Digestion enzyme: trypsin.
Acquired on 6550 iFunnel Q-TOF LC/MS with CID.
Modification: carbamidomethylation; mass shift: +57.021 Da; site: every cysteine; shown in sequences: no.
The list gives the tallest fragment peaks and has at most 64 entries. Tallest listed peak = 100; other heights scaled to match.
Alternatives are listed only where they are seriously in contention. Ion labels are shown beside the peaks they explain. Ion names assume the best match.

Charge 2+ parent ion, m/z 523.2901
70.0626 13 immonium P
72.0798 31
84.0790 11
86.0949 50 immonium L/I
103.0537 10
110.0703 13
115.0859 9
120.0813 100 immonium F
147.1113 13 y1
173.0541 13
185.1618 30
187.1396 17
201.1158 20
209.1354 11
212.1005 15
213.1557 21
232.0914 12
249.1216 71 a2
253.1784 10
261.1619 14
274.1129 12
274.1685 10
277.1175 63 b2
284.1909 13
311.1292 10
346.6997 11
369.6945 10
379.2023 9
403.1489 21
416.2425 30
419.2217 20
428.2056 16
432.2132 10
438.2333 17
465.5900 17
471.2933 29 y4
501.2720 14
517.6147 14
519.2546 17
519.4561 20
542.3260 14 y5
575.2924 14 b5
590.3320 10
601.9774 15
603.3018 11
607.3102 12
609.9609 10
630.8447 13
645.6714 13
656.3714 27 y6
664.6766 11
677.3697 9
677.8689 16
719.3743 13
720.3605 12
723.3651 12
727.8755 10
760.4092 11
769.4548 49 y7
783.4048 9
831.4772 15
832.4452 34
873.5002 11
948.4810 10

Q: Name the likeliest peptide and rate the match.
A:
* FELNAPLNK (secure)